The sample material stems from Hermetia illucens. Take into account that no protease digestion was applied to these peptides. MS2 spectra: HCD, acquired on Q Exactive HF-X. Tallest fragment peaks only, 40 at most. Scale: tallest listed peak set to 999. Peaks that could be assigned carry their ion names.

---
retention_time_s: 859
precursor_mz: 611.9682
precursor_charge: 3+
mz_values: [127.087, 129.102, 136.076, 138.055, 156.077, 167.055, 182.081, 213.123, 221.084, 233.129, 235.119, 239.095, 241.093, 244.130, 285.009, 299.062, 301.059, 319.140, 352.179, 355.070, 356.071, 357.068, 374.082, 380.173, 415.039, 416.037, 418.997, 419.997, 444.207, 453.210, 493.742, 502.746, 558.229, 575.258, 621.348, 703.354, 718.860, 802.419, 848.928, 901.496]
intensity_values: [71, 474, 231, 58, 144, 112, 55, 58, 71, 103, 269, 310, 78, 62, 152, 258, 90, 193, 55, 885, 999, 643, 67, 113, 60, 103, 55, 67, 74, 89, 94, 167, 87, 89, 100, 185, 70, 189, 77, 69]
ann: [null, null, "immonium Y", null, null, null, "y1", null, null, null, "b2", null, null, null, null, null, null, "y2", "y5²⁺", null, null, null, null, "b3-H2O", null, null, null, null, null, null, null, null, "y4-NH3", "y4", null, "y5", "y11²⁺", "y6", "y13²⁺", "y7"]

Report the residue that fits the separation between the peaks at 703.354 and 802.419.
The interval measures 99.065 and matches valine (V), residue mass 99.068.

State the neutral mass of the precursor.
First m/z − 1.00728, then × 3: 1832.883 Da.

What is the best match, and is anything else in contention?
HPYKDEYVVKQQHY
ID confidence: almost certain